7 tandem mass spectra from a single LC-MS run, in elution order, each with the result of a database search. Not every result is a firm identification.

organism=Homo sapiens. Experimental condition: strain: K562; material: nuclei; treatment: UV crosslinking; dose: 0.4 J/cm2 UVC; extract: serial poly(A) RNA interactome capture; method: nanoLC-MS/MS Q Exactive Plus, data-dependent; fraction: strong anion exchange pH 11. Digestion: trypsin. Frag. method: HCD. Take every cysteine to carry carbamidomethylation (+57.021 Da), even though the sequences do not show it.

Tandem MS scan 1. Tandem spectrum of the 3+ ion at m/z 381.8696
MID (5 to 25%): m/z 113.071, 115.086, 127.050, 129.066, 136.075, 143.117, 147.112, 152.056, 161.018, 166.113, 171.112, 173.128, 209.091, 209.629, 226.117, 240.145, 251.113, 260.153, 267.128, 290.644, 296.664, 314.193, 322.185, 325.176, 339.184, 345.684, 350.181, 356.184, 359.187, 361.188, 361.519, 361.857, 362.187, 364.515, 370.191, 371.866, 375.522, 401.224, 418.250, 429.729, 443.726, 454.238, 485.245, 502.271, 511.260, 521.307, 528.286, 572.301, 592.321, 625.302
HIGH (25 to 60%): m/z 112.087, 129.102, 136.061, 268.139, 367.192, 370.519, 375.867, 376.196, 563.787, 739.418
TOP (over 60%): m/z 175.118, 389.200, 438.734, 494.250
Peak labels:
ion	m/z
y1	175.12
y2(2+)	166.11
y3	418.25
y3(2+)	209.63
y4(2+)	260.15
y6(2+)	345.68
y7(2+)	389.20
y8(2+)	438.73
b2	268.14
b4	454.24
b5	511.26
b6	625.30
b9(2+)	485.25
y2-NH3	314.19
y3-NH3	401.22
y4-NH3	502.27
y8-H2O(2+)	429.73
b2-NH3	251.11
b3-NH3	350.18
a2	240.15
parent-H2O(3+)	375.87
parent-NH3(3+)	376.20
parent(2+)	572.30
imm R-NH3	112.09
Peptide matches:
1. (pyro)-QRVSGNTSRR, near certain
Elemental formula: C44H78N20O16
Precursor mass error: -3.1 ppm
Backbone bonds with an ion: 8 of 9
Protein's organism: Homo sapiens

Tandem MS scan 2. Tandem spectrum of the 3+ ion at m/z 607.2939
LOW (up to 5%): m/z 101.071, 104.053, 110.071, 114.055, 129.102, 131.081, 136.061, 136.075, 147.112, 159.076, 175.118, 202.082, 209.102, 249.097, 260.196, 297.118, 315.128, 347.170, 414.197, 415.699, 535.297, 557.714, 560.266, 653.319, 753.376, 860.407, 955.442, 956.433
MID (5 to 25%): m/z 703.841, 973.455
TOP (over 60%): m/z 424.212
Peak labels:
ion	m/z
y1	175.12
y7(2+)	424.21
y11(2+)	653.32
y12(2+)	703.84
y13(2+)	753.38
b1	114.06
b3	315.13
b4	414.20
b9	973.46
y7-NH3(2+)	415.70
b3-H2O	297.12
b9-H2O	955.44
b9-NH3	956.43
int(SN)	202.08
imm M	104.05
Peptide matches:
1. (ac)-ASNVTNKTDPRSMNSR, very likely
Elemental formula: C71H122N26O28S
Precursor mass error: -2.4 ppm
Backbone bonds with an ion: 6 of 15
Protein's organism: Homo sapiens

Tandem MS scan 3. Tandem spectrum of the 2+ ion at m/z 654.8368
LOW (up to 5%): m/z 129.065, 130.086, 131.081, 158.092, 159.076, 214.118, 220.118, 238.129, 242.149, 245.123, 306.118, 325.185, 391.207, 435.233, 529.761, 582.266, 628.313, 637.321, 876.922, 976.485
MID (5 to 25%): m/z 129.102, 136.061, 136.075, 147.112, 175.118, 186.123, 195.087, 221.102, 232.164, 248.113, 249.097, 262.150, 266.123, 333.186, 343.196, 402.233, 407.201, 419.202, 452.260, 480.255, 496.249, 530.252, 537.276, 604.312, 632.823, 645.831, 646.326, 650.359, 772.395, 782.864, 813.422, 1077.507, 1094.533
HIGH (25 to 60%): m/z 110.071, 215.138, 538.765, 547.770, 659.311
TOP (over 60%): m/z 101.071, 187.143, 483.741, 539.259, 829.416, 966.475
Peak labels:
ion	m/z
y1	175.12
y2	262.15
y3	333.19
y4	496.25
y5	659.31
y6	772.40
y7	829.42
y8	966.48
y8(2+)	483.74
y9	1094.53
y9(2+)	547.77
y10(2+)	604.31
b2	215.14
b3	343.20
b4	480.26
b5	537.28
b6	650.36
b7	813.42
b8	976.49
y1-NH3	158.09
y2-NH3	245.12
y9-NH3	1077.51
y9-H2O(2+)	538.77
y9-NH3(2+)	539.26
b3-H2O	325.19
a2	187.14
a4	452.26
parent-H2O(2+)	645.83
parent-NH3(2+)	646.33
int(AS-CO)	131.08
int(AS)	159.08
int(HG)	195.09
int(QH-CO)	238.13
int(LQ)	242.15
int(QH)	266.12
imm Q	101.07
imm H	110.07
imm Y	136.08
Peptide matches:
1. TLQHGLYYASR, near certain
Elemental formula: C59H89N17O17
Precursor mass error: -2.4 ppm
Backbone bonds with an ion: 10 of 10
Protein's organism: Homo sapiens

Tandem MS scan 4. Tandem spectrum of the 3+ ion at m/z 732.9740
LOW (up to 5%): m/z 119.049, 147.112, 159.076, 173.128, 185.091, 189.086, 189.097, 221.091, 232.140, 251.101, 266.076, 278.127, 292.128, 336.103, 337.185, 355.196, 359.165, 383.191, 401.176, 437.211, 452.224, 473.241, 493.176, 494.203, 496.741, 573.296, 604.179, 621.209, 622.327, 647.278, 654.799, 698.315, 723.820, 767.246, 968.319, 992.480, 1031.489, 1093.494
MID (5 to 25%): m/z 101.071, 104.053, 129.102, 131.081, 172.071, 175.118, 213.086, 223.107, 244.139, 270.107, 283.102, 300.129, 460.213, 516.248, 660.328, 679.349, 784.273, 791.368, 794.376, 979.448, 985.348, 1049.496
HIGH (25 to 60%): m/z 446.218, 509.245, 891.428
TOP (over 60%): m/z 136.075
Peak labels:
ion	m/z
y1	175.12
y2	232.14
y4	452.22
y5	509.25
y6	622.33
y7	679.35
y8	794.38
y9	891.43
y9(2+)	446.22
y10	992.48
y10(2+)	496.74
y11	1049.50
b3	336.10
b6	621.21
b7	784.27
b10	985.35
y9-H2O(2+)	437.21
y11-H2O	1031.49
y11-H2O(2+)	516.25
y14-H2O(2+)	654.80
y15-H2O(2+)	698.32
b6-NH3	604.18
b7-NH3	767.25
b10-NH3	968.32
int(GT-CO)	131.08
int(GT)	159.08
int(GN)	172.07
int(PD-CO)	185.09
int(PD)	213.09
int(GY)	221.09
int(YS-CO)	223.11
int(YS)	251.10
int(PDG)	270.11
int(PDGL)	383.19
imm M	104.05
imm Y	136.08
Peptide matches:
1. M(ox)GMGNNYSGGYGTPDGLGGYGR, toss-up
2. MGM(ox)GNNYSGGYGTPDGLGGYGR, toss-up
Protein's organism: Homo sapiens

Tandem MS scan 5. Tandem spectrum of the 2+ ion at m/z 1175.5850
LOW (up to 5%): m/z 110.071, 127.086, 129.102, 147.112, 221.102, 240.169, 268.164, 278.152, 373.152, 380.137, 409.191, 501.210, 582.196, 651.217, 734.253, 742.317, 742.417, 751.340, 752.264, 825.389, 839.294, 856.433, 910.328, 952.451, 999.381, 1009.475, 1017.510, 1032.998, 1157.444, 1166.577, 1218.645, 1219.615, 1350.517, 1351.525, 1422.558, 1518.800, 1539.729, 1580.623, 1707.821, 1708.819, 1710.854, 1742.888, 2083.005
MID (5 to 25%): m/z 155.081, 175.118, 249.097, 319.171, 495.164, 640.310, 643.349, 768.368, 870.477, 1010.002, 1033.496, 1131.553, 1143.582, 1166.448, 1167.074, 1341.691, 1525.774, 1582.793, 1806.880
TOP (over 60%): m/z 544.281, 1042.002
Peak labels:
ion	m/z
y1	175.12
y3	319.17
y5	544.28
y6	643.35
y7	742.42
y9	870.48
y10	1017.51
y11	1131.55
y13	1341.69
y15	1525.77
y16	1582.79
y17	1710.85
y21	2083.01
y21(2+)	1042.00
b2	155.08
b3	268.16
b7	640.31
b8	768.37
b9	825.39
b11	1009.48
b13	1219.62
b18	1707.82
b19	1806.88
y16-CH4SO	1518.80
y21-CH4SO(2+)	1010.00
y21-H2O(2+)	1033.00
y21-NH3(2+)	1033.50
b8-NH3	751.34
b19-CH4SO	1742.89
a2	127.09
a3	240.17
parent-CH4SO(2+)	1143.58
parent-H2O(2+)	1166.58
parent-NH3(2+)	1167.07
int(PSGM)	373.15
int(PSGMQ)	501.21
b18+i	1708.82
Peptide matches:
1. GPIPSGMQGPSPINM(ox)GAVVPQGSR, near certain
Elemental formula: C99H164N30O32S2
Precursor mass error: -0.6 ppm
Backbone bonds with an ion: 14 of 23
Protein's organism: Homo sapiens

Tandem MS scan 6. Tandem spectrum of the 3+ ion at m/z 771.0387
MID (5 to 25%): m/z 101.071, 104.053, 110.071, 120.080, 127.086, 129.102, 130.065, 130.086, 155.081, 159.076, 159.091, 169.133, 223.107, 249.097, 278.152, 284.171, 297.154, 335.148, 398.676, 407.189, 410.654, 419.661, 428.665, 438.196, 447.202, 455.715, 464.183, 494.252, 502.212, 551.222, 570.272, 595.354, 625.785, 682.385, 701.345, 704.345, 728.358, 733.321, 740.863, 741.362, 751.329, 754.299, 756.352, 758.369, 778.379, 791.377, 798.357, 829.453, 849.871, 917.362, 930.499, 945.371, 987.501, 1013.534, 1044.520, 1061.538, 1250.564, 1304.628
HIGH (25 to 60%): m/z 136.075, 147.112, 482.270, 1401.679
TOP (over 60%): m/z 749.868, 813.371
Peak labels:
ion	m/z
y1	147.11
y2	284.17
y4	482.27
y5	595.35
y6	682.39
y7	829.45
y8	930.50
y9	1061.54
y12	1304.63
y13	1401.68
y13(2+)	701.35
y14(2+)	749.87
y15(2+)	778.38
b6	570.27
b7	756.35
b8	813.37
b8(2+)	407.19
b9(2+)	455.72
b13	1250.56
b13(2+)	625.79
y1-H2O	129.10
y1-NH3	130.09
y9-NH3	1044.52
y14-H2O(2+)	740.86
y14-NH3(2+)	741.36
b8-NH3(2+)	398.68
b9-NH3(2+)	447.20
b15-NH3(2+)	733.32
b17-H2O(2+)	849.87
a7	728.36
int(GP-CO)	127.09
int(GP)	155.08
int(PPGGE)	438.20
imm Q	101.07
imm M	104.05
imm H	110.07
imm F	120.08
imm W	159.09
Peptide matches:
1. GRGQGNWGPPGGEMTFSIPTHK, near certain
Elemental formula: C101H151N31O30S
Precursor mass error: -0.9 ppm
Backbone bonds with an ion: 13 of 21
Protein's organism: Homo sapiens

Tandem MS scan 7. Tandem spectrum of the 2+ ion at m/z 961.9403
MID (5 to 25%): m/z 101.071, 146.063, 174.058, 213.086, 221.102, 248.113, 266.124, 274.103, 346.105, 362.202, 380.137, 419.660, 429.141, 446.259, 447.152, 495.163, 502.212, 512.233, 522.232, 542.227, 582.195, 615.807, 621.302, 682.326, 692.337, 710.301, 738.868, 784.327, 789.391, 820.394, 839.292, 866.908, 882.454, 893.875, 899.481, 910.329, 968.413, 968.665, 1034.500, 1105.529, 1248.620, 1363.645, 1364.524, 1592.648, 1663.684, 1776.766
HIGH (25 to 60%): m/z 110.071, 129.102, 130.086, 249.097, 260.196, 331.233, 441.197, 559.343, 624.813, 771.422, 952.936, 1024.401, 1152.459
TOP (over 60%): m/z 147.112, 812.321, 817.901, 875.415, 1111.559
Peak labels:
ion	m/z
y1	147.11
y2	260.20
y3	331.23
y4	446.26
y5	559.34
y7	771.42
y8	899.48
y10	1111.56
y11	1248.62
y11(2+)	624.81
y12	1363.65
y12(2+)	682.33
y13(2+)	738.87
y14(2+)	789.39
y15(2+)	817.90
b10	1152.46
b14	1592.65
b15	1663.68
b16	1776.77
y1-H2O	129.10
y1-NH3	130.09
y8-NH3	882.45
y11-H2O(2+)	615.81
parent-H2O(2+)	952.94
int(PD)	213.09
int(PDLD)	441.20
int(PDLDA)	512.23
imm Q	101.07
imm H	110.07
Peptide matches:
1. (carb)-MNGTLDHPDQPDLDAIK, very likely
Elemental formula: C80H127N23O30S
Precursor mass error: -9.3 ppm
Backbone bonds with an ion: 13 of 16
Protein's organism: Homo sapiens